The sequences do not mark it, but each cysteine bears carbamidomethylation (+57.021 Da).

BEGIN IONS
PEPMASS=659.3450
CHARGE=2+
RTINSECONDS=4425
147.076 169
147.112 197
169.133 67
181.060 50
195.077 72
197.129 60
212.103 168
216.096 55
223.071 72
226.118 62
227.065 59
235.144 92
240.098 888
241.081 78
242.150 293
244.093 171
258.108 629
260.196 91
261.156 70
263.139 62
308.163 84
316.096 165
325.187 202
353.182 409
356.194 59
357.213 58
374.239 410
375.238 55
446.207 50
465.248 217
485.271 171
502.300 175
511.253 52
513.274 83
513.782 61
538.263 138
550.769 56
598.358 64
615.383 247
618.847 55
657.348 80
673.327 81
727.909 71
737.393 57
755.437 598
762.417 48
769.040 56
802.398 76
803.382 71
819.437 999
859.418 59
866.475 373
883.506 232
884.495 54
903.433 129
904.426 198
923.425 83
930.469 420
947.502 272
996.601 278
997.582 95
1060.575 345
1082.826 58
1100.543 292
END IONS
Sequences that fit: {"EQLQGM[+15.9949]LQNLK": "99%"}
Mods: oxidation on M6
Chemical formula: C55H96N16O19S
Share of listed intensity explained: 59%
Backbone bonds with an ion: 9 of 10
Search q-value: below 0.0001
Measured neutral mass: 1316.675 Da
Residues the ladder does not order: E1-Q2
Ion assignments:
- 147.112: y1
- 260.196: y2
- 374.239: y3
- 502.300: y4
- 615.383: y5
- 762.417: y6
- 819.437: y7
- 947.502: y8
- 1060.575: y9
- 258.108: b2
- 357.213: y3-NH3
- 485.271: y4-NH3
- 598.358: y5-NH3
- 755.437: y7-CH4SO
- 930.469: y8-NH3
- 240.098: b2-H2O
- 241.081: b2-NH3
- 353.182: b3-H2O
- 538.263: b5-H2O
- 242.150: internal QL
- 356.194: internal LQN
- 446.207: internal LQGM[+15.9949]

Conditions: Conditions of this sample: organism: Bdellovibrio bacteriovorus; material: cells; extract: whole cell extract; method: Q Exactive, HCD, 120 min gradient. The protease used was trypsin. Fragmentation used: HCD.